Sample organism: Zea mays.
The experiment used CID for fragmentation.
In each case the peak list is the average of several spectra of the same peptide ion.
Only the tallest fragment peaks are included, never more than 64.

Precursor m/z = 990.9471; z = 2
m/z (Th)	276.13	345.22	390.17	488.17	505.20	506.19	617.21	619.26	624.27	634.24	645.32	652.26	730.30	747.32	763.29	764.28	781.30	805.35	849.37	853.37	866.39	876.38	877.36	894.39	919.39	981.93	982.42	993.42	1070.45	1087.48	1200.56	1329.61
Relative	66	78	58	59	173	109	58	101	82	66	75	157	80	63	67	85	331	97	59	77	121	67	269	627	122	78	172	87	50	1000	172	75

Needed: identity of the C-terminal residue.
Arginine, written R.

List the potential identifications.
FQNDFELPANC[Carbamidomethyl]NADGIR, high, 99%

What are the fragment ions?
m/z 345.22: y3
m/z 645.32: y6
m/z 805.35: y7
m/z 919.39: y8
m/z 1087.48: y10
m/z 1200.56: y11
m/z 1329.61: y12
m/z 853.37: y15++
m/z 276.13: b2
m/z 390.17: b3
m/z 505.20: b4
m/z 652.26: b5
m/z 781.30: b6
m/z 894.39: b7
m/z 1070.45: y10-NH3
m/z 488.17: b4-NH3
m/z 634.24: b5-H2O
m/z 763.29: b6-H2O
m/z 764.28: b6-NH3
m/z 876.38: b7-H2O
m/z 877.36: b7-NH3
m/z 624.27: a5
m/z 866.39: a7
m/z 981.93: parent-H2O++
m/z 982.42: parent-NH3++
m/z 506.19: int(NDFE)